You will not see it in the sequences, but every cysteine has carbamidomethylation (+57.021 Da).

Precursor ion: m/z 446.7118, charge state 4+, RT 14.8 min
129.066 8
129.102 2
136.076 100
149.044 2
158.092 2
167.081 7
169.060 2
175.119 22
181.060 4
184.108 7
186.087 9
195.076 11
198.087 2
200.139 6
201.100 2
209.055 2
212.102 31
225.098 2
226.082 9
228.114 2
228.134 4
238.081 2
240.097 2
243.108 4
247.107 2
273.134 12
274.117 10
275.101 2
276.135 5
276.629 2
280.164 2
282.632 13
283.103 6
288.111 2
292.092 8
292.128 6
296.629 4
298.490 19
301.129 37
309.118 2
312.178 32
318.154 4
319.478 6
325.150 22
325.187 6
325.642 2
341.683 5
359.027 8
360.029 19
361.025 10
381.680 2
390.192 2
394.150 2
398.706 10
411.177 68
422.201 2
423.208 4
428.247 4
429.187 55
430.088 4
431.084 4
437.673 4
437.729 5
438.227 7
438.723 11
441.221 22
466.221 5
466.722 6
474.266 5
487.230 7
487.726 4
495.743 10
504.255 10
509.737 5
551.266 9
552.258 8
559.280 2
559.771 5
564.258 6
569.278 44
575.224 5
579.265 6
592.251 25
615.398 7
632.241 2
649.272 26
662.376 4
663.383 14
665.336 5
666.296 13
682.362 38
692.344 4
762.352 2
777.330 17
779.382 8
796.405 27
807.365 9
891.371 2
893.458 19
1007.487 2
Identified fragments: 136.08 -> imm(Y) | 411.18 -> b3-H2O | 429.19 -> b3 | 569.28 -> y4 | 682.36 -> y5 | 301.13 -> b2 | 312.18 -> y2 | 212.10 -> internal-NP | 796.41 -> y6 | 649.27 -> b5 | 592.25 -> b4 | 175.12 -> y1 | 441.22 -> y3 | 893.46 -> y7 | 298.49 -> y7 3+ | 777.33 -> b6 | 273.13 -> a2 | 438.72 -> y7-NH3 2+ | 504.26 -> y8 2+ | 495.74 -> y8-NH3 2+ | 398.71 -> y6 2+ | 551.27 -> y4-H2O | 186.09 -> internal-GQ | 779.38 -> y6-NH3 | 184.11 -> internal-NP-CO | 438.23 -> y7-H2O 2+ | 292.13 -> internal-YQ | 325.19 -> internal-PNI | 564.26 -> a4 | 200.14 -> internal-NI-CO | 665.34 -> y5-NH3 | 559.77 -> y9-NH3 2+ | 276.14 -> y4-H2O 2+ | 341.68 -> y5 2+ | 575.22 -> b4-NH3 | 228.13 -> internal-NI | 423.21 -> y3-H2O | 296.63 -> b4 2+ | 243.11 -> internal-QN | 437.67 -> b7-NH3 2+ | 390.19 -> y6-NH3 2+ | 276.63 -> y4-NH3 2+ | 158.09 -> y1-NH3 | 559.28 -> y9-H2O 2+ | 632.24 -> b5-NH3 | 891.37 -> b7
Plausible peptides:
* HYQYGQNPNIQEHR (secure, 99%)
Modifications: none | Precursor mass error: -0.3 ppm | Share of listed intensity explained: 72% | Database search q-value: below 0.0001 | From protein: Peptidase S1 domain-containing protein (NEZAVI_LOCUS10083, A0A9P0HG25) | Taxon: Nezara viridula | Order not fixed by the main ion series: H1-Y2

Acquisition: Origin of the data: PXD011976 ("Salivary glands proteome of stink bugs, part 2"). Sampled organism(s): Nezara viridula. Experimental condition: material: salivary glands; sex and stage: mature female; extract: soluble protein extract, trypsin digest. Protein digestion was performed with trypsin. The peptides were measured on Q Exactive Plus.